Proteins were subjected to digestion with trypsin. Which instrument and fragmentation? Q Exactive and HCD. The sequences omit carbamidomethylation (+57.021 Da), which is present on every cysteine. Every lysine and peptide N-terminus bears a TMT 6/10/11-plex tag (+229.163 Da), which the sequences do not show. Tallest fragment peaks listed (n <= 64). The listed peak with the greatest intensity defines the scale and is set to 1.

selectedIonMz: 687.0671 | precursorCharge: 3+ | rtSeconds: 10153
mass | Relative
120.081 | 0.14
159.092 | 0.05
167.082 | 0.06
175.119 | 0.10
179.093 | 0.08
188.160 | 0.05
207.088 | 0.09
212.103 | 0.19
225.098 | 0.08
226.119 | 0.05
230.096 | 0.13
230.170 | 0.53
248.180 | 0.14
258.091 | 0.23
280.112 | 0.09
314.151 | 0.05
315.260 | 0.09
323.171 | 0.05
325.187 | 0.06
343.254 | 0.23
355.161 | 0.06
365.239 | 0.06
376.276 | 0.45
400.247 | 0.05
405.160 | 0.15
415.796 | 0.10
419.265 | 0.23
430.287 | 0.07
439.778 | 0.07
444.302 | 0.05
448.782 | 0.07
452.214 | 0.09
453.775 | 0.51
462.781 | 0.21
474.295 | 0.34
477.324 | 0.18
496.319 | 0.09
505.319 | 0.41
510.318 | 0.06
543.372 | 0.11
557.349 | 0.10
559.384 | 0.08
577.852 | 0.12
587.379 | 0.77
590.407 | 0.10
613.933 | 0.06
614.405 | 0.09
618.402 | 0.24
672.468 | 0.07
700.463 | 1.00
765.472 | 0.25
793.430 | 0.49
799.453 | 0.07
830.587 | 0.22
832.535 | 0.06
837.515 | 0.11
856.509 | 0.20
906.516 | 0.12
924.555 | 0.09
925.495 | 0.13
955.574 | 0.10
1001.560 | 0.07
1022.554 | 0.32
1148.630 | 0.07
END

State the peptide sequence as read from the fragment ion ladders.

Precursor: m/z 687.0671; charge: 3+; neutral mass: 2058.179 Da.

With water plus a proton (19.018) as the starting point, the y ladder from the C-terminus reads:
y1 376.276: +357.258 = K(+229.16)
y2 505.319: +129.043 = E
y3 618.402: +113.083 = L/I
y4 765.472: +147.070 = F
y5 925.495: +160.023 = C(+57.02)
y6 1022.554: +97.059 = P
Delta mass, final y ion to intact peptide (MH+): 1036.63 = a gap (residues unknown)

In the b series, reading runs from the N-terminus and begins at a proton (1.007):
b1 343.254: +342.247 = L/I with the terminal +229.16
b2 474.295: +131.041 = M
b3 587.379: +113.084 = L/I
b4 700.463: +113.084 = L/I
b5 837.515: +137.052 = H
b6 924.555: +87.040 = S

Joining the ladders at b 924.555 and y 1022.554: 113.09 = L/I

The peptide in the match is LMLLHSLPCFIEK, at 2058.178 Da by calculation. The masses do not tell L from I, so that choice is not read from the ladders.

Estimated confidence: 99%
Identified fragments:
376.276 → y1
505.319 → y2
618.402 → y3
765.472 → y4
925.495 → y5
1022.554 → y6
343.254 → b1
474.295 → b2
587.379 → b3
700.463 → b4
837.515 → b5
419.265 → b5 2+
924.555 → b6
462.781 → b6 2+
453.775 → b6-H2O 2+
510.318 → b7-H2O 2+
315.260 → a1
559.384 → a3
672.468 → a4
207.088 → internal-HS-H2O
225.098 → internal-HS
230.096 → internal-PC-CO
258.091 → internal-PC
405.160 → internal-PCF
120.081 → imm F
230.170 → intact tag